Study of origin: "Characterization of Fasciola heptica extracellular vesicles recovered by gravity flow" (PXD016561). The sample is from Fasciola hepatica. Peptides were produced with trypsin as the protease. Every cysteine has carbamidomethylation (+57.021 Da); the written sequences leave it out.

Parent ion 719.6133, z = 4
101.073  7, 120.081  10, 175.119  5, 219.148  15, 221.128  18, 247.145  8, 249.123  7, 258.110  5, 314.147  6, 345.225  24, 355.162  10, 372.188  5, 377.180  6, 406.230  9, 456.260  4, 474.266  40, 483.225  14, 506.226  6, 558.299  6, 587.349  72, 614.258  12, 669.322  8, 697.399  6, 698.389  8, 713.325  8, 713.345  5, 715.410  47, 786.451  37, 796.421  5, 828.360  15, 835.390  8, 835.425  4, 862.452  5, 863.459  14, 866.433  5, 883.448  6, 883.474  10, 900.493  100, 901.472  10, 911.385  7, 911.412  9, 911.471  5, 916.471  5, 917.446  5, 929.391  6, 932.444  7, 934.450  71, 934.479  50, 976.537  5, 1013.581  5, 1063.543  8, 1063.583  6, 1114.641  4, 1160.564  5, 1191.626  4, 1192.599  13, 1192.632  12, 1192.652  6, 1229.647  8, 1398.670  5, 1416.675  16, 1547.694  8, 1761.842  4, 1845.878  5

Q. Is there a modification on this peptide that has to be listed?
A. No, none to report.

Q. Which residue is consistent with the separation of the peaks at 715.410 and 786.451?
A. It works out to 71.041, which fits alanine (A) (residue mass 71.037).

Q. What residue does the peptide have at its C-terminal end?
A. R (arginine).

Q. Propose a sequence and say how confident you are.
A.
- TFQESNKVPEQQMVDTINAQLEGIR (prob. 99%)

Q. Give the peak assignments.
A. 175.119 is y1, 345.225 is y3, 474.266 is y4, 587.349 is y5, 715.410 is y6, 786.451 is y7, 900.493 is y8, 1013.581 is y9, 1114.641 is y10, 1229.647 is y11, 249.123 is b2, 377.180 is b3, 506.226 is b4, 835.390 is b7, 934.450 is b8, 1160.564 is b10, 1416.675 is b12, 1547.694 is b13, 1761.842 is b15, 456.260 is y4-H2O, 697.399 is y6-H2O, 698.389 is y6-NH3, 883.474 is y8-NH3, 916.471 is b8-H2O, 917.446 is b8-NH3, 1398.670 is b12-H2O, 1192.599 is b21-H2O²⁺, 221.128 is a2, 258.110 is QE internal, 314.147 is NAQ internal, 355.162 is PEQ internal, 614.258 is PEQQM internal, 713.325 is PEQQMV internal, 120.081 is imm(F)

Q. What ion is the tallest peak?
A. You are looking at y8 at m/z 900.493, which corresponds to the last 8 residues (NAQLEGIR), charge 1+.

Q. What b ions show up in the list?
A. b2, b3, b4, b7, b8, b10, b12, b13 and b15.

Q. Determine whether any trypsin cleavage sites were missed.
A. Uncut after K7; total 1.